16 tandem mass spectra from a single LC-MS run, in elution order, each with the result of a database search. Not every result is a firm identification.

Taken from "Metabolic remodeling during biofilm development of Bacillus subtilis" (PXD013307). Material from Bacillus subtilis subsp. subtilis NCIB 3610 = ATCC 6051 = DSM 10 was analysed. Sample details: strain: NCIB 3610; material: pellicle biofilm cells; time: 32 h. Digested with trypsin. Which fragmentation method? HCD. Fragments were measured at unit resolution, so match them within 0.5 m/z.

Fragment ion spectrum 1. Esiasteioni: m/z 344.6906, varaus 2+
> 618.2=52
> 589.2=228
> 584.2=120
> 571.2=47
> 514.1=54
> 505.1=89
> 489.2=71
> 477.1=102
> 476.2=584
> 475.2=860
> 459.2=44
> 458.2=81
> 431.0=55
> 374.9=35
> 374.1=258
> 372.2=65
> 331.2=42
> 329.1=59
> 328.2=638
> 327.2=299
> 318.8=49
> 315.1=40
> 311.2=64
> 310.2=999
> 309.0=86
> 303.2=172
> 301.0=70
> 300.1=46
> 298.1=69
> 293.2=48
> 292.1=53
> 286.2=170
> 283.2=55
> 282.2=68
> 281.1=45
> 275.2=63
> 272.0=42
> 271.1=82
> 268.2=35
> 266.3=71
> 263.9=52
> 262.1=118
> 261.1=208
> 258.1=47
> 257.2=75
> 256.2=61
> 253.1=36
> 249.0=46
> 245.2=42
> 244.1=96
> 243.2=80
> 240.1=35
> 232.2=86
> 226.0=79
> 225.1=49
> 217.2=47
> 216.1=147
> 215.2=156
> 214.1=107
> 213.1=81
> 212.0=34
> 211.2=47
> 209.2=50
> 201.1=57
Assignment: NVTAAGR
P(correct): 80%
Ions assigned: 214.1 -> b2 | 232.2 -> y2 | 298.1 -> b3-NH3 | 303.2 -> y3 | 315.1 -> b3 | 374.1 -> y4 | 458.2 -> y5-NH3 | 475.2 -> y5

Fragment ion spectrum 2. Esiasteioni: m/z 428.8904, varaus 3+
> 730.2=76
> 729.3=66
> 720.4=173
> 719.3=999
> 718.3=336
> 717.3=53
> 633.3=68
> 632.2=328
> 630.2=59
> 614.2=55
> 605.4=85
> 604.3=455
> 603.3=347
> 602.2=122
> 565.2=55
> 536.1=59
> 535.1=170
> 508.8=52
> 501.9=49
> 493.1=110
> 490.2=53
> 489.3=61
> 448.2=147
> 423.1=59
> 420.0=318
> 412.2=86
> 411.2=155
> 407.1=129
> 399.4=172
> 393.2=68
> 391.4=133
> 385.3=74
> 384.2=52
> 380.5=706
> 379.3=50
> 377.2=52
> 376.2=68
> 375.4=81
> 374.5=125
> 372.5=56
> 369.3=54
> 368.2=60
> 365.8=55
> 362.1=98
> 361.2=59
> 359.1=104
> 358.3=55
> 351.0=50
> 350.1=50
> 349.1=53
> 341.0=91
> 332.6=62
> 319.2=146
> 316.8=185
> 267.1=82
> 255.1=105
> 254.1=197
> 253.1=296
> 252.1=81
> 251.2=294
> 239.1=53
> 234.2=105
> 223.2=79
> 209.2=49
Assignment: not identified

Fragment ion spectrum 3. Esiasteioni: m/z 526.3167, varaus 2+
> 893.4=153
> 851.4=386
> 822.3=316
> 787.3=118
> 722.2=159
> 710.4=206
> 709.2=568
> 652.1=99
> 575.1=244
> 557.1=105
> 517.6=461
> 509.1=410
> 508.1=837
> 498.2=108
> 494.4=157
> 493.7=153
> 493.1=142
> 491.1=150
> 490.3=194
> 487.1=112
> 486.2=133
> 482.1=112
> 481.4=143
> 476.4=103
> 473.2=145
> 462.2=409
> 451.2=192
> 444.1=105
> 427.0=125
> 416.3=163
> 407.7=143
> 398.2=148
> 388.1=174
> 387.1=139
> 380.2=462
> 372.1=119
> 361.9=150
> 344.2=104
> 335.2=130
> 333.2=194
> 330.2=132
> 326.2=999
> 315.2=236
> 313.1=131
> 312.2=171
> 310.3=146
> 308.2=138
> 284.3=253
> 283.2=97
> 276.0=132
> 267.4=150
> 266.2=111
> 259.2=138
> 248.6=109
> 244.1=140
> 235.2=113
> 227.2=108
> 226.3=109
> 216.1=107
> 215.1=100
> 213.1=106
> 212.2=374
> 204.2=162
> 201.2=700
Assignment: no peptide assigned

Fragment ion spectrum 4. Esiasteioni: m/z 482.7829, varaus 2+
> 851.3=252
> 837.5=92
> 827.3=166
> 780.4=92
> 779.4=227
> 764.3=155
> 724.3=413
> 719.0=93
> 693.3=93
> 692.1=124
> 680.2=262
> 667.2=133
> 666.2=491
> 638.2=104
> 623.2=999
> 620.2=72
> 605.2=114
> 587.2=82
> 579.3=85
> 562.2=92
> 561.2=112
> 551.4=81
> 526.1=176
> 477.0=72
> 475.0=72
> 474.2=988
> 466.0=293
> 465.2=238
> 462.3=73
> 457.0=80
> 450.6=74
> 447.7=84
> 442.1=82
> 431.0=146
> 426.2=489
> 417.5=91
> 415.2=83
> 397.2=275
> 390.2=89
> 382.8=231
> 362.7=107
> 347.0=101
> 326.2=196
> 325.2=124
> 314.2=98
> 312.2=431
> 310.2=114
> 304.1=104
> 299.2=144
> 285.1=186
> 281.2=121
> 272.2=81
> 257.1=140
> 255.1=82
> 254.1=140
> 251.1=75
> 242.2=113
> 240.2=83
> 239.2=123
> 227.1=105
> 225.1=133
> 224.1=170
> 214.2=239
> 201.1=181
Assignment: NAISIYKR
P(correct): 70%
Ions assigned: 281.2 -> b3-H2O | 285.1 -> y2-H2O | 299.2 -> b3 | 426.2 -> y7++ | 466.0 -> y3 | 579.3 -> y4 | 666.2 -> y5 | 667.2 -> y5 13C | 779.4 -> y6 | 780.4 -> y6 13C

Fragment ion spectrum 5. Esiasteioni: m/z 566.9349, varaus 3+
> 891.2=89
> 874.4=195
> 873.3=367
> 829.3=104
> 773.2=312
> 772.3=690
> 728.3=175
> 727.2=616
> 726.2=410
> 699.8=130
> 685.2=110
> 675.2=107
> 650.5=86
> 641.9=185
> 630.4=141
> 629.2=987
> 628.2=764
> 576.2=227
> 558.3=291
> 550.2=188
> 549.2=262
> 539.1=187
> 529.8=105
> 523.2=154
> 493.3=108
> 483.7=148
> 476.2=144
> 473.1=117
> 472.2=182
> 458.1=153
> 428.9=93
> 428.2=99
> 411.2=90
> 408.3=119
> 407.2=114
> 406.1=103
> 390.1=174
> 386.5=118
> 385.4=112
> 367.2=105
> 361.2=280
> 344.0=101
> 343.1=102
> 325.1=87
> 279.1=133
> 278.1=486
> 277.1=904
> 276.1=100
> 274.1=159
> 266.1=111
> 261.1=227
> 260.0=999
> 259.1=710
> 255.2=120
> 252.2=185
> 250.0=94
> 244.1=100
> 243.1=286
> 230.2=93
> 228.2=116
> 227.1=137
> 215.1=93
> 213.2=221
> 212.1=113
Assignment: unidentified

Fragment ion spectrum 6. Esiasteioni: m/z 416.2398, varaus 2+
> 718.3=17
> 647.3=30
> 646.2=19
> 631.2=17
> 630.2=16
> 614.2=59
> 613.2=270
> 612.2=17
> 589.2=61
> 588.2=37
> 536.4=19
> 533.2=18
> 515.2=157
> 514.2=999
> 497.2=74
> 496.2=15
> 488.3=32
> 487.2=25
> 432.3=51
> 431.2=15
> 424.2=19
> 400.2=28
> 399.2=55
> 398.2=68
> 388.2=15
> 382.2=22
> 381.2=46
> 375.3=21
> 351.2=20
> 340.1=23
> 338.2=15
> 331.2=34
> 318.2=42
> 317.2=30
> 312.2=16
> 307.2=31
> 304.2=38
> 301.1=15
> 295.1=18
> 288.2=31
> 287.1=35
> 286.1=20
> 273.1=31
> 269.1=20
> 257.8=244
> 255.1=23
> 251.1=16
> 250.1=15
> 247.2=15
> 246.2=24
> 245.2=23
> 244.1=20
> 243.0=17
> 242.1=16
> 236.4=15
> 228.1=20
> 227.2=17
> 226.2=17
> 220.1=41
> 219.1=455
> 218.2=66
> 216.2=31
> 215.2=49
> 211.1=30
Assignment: AFVPLER
P(correct): 70%
Ions assigned: 219.1 -> b2 | 257.8 -> y4++ | 287.1 -> y2-NH3 | 304.2 -> y2 | 307.2 -> y5++ | 318.2 -> b3 | 514.2 -> y4 | 515.2 -> y4 13C | 613.2 -> y5 | 614.2 -> y5 13C

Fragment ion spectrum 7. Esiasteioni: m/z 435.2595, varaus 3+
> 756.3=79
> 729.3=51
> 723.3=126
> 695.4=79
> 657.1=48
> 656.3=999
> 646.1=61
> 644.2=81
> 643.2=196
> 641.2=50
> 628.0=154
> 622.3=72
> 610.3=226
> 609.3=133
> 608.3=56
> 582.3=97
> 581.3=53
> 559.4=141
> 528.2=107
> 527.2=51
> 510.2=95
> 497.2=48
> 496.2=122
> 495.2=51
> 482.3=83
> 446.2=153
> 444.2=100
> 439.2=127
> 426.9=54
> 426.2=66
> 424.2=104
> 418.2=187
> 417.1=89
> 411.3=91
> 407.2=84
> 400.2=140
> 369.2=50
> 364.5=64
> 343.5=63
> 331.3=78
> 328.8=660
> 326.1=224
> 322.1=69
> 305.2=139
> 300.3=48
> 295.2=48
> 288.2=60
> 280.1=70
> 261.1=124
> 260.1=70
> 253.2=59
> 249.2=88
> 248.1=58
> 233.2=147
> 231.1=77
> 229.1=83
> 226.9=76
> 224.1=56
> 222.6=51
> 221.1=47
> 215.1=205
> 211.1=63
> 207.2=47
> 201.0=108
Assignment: none found

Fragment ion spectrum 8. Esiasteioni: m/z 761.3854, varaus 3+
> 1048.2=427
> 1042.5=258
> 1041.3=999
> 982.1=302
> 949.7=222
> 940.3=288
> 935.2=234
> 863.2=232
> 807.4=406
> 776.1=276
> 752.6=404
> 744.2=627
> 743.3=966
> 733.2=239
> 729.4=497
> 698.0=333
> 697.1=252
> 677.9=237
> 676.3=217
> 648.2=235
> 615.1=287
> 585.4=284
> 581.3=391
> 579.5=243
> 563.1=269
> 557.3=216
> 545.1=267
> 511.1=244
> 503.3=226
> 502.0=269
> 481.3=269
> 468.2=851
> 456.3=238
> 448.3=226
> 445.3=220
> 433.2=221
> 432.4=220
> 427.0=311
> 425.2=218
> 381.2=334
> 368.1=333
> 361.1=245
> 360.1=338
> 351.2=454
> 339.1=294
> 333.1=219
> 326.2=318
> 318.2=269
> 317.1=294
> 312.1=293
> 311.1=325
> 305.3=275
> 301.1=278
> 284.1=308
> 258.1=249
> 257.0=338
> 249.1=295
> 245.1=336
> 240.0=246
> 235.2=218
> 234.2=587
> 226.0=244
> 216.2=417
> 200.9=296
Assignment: unknown

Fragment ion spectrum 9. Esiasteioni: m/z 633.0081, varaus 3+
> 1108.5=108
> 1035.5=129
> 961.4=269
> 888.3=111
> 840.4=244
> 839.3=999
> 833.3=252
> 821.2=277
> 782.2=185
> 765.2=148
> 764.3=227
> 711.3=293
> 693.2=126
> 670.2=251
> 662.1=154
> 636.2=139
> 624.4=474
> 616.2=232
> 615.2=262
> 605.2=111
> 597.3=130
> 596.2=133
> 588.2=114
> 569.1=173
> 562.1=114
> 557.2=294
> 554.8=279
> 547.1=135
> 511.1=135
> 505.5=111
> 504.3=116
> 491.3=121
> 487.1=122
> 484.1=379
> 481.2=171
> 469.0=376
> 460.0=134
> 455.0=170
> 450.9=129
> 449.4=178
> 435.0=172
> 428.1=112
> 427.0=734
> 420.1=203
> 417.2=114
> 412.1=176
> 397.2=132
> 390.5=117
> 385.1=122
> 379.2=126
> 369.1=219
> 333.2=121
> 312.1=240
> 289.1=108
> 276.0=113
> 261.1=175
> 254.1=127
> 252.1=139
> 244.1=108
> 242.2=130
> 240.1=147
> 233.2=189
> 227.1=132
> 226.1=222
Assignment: KEAGIHPYILLDVDGEK
P(correct): 55%
Ions assigned: 240.1 -> b2-H2O | 276.0 -> y2 | 312.1 -> b3-NH3 | 333.2 -> y3 | 484.1 -> b13+++ | 562.1 -> b10++ | 636.2 -> b6 | 888.3 -> y8

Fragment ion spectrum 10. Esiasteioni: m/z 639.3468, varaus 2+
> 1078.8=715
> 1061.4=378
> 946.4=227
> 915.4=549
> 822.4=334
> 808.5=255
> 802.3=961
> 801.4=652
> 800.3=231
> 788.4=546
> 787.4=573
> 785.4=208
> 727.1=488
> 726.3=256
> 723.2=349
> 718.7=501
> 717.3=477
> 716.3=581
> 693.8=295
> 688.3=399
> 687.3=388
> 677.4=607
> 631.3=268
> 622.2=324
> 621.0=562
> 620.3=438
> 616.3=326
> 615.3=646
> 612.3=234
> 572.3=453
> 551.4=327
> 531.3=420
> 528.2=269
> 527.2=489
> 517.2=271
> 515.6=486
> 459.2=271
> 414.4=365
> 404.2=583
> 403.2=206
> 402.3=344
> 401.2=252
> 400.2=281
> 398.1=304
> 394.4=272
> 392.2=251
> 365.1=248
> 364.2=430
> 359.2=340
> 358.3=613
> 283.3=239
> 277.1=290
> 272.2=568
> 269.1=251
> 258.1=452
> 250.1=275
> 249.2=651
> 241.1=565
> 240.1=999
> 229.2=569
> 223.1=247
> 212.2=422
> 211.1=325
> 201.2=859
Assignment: SIYLNGLDINR
P(correct): 75%
Ions assigned: 201.2 -> b2 | 364.2 -> b3 | 392.2 -> y7-H2O++ | 402.3 -> y3 | 459.2 -> b4-H2O | 517.2 -> y4 | 612.3 -> y5-H2O | 631.3 -> b6-NH3 | 687.3 -> y6 | 801.4 -> y7

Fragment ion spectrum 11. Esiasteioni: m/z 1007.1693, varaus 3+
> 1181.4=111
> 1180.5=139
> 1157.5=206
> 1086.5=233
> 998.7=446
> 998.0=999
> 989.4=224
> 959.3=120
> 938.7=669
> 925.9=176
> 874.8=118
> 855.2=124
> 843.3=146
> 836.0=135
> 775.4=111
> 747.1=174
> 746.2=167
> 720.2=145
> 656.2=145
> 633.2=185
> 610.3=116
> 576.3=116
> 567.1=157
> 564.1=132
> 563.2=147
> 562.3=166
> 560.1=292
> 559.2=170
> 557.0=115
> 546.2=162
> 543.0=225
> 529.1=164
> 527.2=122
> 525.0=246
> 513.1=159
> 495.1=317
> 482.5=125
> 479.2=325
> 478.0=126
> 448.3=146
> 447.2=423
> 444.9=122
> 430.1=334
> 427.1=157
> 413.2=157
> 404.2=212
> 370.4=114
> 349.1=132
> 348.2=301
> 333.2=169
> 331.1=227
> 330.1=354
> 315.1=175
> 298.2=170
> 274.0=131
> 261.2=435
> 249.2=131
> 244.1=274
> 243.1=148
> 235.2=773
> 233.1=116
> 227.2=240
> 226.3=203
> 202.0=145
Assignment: not identified

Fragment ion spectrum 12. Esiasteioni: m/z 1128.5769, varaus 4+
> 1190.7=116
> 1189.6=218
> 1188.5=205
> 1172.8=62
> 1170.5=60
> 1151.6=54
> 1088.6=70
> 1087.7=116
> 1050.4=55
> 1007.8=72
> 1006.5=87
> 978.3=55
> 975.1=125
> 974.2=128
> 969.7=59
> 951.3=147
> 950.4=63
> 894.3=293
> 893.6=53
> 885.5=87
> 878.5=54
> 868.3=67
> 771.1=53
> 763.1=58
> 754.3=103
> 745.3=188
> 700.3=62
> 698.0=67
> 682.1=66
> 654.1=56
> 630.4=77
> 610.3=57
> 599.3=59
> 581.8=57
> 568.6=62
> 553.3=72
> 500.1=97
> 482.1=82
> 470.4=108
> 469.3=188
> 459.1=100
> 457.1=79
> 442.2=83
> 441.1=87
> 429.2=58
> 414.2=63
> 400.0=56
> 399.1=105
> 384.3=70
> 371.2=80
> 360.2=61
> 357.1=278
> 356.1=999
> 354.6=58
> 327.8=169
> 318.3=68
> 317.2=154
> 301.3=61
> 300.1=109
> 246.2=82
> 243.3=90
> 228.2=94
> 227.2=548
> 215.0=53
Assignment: not identified

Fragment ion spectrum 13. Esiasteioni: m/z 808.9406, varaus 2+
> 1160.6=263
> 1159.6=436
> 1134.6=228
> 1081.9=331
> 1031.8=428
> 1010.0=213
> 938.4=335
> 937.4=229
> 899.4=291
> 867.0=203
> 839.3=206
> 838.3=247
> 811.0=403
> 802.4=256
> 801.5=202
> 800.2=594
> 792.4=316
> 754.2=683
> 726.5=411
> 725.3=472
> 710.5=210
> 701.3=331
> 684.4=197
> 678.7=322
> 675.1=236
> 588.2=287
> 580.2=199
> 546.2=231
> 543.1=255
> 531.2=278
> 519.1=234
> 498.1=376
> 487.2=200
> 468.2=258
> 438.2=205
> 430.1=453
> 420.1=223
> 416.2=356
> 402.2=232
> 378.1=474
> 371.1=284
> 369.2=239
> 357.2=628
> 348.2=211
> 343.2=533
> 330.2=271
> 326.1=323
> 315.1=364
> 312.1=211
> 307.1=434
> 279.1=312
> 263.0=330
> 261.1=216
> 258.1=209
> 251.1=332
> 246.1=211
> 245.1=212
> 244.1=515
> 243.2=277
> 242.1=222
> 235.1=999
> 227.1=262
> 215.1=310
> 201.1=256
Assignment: unassigned

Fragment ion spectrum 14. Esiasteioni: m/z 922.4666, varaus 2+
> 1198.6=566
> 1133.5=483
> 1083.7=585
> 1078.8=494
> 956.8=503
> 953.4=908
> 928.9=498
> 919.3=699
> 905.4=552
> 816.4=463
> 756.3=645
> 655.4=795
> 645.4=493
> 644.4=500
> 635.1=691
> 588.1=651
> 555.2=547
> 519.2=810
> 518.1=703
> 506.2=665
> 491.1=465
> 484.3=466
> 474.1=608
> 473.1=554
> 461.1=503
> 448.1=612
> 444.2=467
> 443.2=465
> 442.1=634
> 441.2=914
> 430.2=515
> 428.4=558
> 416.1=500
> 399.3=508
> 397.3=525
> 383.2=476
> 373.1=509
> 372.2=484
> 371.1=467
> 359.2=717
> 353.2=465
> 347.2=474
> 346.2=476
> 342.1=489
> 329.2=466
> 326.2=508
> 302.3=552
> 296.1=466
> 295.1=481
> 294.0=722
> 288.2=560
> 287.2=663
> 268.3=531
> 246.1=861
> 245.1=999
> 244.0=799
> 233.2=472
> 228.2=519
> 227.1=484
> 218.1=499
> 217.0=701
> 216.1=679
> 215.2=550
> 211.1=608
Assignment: unidentified

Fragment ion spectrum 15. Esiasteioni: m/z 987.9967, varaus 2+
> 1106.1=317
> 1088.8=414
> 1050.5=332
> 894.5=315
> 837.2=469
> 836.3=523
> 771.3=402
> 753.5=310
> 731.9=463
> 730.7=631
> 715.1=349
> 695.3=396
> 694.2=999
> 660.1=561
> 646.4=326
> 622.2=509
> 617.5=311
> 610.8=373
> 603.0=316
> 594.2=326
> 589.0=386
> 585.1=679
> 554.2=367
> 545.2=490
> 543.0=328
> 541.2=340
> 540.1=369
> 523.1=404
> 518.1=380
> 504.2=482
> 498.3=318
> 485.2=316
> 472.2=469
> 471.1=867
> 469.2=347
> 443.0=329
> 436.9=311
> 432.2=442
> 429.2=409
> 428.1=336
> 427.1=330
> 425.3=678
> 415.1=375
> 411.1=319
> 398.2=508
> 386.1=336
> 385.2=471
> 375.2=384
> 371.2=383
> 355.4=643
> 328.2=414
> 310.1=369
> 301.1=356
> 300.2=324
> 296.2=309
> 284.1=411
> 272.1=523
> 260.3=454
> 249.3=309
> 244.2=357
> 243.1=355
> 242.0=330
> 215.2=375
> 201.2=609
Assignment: (-17.03)-QPFDLNDLNVSGFIGDIK
P(correct): 80%
Ions assigned: 375.2 -> y3 | 432.2 -> y4 | 471.1 -> b4 | 545.2 -> y5 | 836.3 -> y8

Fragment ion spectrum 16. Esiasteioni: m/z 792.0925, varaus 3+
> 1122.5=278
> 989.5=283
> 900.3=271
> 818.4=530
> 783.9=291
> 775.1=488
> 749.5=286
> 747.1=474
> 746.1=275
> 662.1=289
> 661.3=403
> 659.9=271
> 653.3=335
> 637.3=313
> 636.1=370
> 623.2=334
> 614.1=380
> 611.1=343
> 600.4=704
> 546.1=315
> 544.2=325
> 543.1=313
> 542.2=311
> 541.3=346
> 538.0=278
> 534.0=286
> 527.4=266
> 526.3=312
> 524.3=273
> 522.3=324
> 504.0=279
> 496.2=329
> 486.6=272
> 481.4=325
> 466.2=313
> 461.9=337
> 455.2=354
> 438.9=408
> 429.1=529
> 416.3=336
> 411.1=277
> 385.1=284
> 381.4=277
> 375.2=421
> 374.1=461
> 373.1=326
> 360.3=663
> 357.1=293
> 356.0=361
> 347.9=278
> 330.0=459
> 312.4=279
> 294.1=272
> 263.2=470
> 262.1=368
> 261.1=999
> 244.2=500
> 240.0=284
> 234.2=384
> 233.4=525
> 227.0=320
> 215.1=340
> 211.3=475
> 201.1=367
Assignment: no reliable match